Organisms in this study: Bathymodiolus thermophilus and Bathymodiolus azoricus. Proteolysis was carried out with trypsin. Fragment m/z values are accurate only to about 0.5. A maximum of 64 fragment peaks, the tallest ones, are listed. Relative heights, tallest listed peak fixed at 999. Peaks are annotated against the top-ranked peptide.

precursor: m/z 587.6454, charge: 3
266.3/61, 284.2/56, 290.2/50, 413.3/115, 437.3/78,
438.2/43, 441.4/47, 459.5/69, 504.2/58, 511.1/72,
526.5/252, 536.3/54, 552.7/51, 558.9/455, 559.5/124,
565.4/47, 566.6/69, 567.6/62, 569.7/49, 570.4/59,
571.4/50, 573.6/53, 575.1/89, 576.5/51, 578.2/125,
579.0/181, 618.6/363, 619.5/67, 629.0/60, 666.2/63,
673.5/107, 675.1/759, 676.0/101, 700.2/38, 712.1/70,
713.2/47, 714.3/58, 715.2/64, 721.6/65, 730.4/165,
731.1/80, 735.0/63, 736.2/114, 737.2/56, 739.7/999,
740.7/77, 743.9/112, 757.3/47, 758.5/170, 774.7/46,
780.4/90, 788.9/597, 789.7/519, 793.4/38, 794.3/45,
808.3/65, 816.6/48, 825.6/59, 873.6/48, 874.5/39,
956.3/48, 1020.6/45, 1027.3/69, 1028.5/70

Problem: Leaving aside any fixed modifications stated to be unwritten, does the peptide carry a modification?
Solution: No modification to report.

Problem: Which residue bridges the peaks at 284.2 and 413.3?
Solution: The gap comes to 129.1. The residue that fits is glutamate (E), residue mass 129.0.

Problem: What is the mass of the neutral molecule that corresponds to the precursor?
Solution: 1759.914 Da [(m/z − 1.00728) × 3].

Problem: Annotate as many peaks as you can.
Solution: 673.5 [y5], 873.6 [y7], 1020.6 [y8], 575.1 [y9^2], 618.6 [y10^2], 675.1 [y11^2], 739.7 [y12^2], 788.9 [y13^2], 558.9 [y14^3], 284.2 [b3], 413.3 [b4], 743.9 [b13^2], 526.5 [b5 or y13^3], 780.4 [y13-H2O^2 or y13-NH3^2]

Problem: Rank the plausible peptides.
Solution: SPVEISQFSLHLFEK (prob. 0.99)

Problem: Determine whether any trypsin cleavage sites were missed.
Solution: None.